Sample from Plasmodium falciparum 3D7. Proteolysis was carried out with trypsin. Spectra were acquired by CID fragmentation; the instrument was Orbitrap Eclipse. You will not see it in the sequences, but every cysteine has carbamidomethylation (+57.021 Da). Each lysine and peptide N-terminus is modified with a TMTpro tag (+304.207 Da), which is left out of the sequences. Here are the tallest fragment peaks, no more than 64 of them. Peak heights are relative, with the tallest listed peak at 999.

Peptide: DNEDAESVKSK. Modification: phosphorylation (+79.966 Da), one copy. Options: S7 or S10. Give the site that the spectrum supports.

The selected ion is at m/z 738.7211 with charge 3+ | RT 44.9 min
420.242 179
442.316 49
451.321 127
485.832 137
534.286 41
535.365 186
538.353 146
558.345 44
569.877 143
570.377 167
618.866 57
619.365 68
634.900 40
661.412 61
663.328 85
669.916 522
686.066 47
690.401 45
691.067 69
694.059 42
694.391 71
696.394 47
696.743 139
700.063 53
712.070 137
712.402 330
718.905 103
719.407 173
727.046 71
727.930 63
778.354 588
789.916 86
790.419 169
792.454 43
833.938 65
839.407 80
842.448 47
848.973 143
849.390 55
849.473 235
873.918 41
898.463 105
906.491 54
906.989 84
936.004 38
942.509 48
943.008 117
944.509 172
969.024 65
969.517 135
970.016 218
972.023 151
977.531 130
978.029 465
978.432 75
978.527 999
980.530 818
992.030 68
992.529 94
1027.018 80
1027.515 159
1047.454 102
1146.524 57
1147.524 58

Answer: S7 (DNEDAES(+79.97)VKSK). S7 fits y3++ at 485.832, y4++ at 535.365 and y2 at 538.353; the alternative, S10, fails to.

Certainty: almost certain, 99%
Fragment annotation: y1 at 451.321, y2 at 538.353, y3++ at 485.832, y4++ at 535.365, y5++ at 618.866, y7++ at 718.905, b1 at 420.242, b2 at 534.286, b3 at 663.328, b4 at 778.354, b5 at 849.390, b6 at 978.432, y5-H3PO4++ at 569.877, y7-H3PO4++ at 669.916, y10-H3PO4++ at 848.973, b7-H3PO4 at 1047.454, b8-H3PO4 at 1146.524, b9-H3PO4++ at 789.916, y5-H3PO4++ M+1 at 570.377, y5++ M+1 at 619.365, y7++ M+1 at 719.407, y10-H3PO4++ M+1 at 849.473, b8-H3PO4 M+1 at 1147.524